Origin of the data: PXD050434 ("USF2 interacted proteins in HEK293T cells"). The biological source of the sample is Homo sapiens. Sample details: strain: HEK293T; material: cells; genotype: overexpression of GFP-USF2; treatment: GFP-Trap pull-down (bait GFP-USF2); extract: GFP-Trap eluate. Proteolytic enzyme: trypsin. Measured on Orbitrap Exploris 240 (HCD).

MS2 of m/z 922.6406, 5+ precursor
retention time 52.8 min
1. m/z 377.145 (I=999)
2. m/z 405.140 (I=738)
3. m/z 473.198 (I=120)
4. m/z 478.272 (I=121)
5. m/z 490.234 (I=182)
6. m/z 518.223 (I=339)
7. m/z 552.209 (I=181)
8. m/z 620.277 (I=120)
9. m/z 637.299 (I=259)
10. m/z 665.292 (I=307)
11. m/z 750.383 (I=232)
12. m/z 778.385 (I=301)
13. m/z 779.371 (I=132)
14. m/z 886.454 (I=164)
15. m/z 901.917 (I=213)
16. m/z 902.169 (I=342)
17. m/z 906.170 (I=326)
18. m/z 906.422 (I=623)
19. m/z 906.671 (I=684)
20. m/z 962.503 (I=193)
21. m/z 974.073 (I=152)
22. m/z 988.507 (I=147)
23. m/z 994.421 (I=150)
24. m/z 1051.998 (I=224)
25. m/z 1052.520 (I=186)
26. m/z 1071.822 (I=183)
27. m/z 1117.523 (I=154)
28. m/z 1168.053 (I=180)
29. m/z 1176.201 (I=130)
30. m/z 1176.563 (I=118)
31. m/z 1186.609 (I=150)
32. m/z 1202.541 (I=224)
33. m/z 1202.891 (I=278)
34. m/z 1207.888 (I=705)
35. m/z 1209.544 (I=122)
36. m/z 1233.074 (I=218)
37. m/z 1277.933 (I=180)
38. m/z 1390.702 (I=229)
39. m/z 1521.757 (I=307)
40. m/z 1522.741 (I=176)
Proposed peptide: FLSN[Ammonia-loss]GYIPIPGQQDKDNFQETMEAMHIMGFSHEEILSMLK, very low, 35%
Measured neutral mass: 4608.167 Da
Assigned peaks:
  377.15 DNF internal
  405.14 SN[Ammonia-loss]GY internal
  473.20 DKDN internal
  478.27 y4
  637.30 a6
  665.29 b6
  750.38 a7
  778.39 b7
  886.45 y15(2+)
  988.51 b9
  1052.00 y18(2+)
  1117.52 y19(2+)
  1168.05 y20(2+)
  1186.61 y10
  1207.89 y31(3+)
  1277.93 y33(3+)
  1390.70 y12
  1521.76 y13